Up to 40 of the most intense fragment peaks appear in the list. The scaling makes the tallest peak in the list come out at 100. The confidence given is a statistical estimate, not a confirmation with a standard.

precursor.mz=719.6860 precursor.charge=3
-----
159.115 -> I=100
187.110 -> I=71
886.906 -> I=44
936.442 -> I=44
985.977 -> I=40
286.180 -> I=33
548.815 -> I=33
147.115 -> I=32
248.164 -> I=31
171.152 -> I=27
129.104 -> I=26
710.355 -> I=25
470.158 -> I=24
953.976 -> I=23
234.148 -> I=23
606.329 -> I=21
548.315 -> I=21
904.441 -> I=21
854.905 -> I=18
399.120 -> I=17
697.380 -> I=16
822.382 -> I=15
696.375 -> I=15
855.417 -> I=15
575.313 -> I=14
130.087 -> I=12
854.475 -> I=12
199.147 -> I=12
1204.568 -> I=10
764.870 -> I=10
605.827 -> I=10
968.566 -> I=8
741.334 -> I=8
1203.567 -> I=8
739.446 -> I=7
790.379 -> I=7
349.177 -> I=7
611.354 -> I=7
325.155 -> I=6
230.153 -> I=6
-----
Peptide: SVVVEDNYRPEFM[+15.9949]PTTEK
Probability correct: 85%
Next best: none
Modified residues: oxidation on M13 | Theoretical neutral mass: 2156.0096 Da | Mass error: +12.3 ppm | Bonds covered: 7 of 17 | Residues the ladder does not order: S1-V2, N7-M13, P14-E17
Assigned peaks:
129.104 → y1-18
130.087 → y1-17
147.115 → y1
159.115 → a2
171.152 → internal VV-28
187.110 → b2
199.147 → internal VV
286.180 → b3
575.313 → y5
764.870 → y12(2+)
790.379 → y13-64(2+)
822.382 → y13(2+)
854.905 → y14-64(2+)
886.906 → y14(2+)
904.441 → y15-64(2+)
936.442 → y15(2+)
953.976 → y16-64(2+)
985.977 → y16(2+)

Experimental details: The sample: material: bacterial cells; medium: meat simulation medium; time: exponential growth phase. The digesting enzyme was trypsin. Mass spectrometer: Q Exactive HF-X. Fragmentation method: HCD.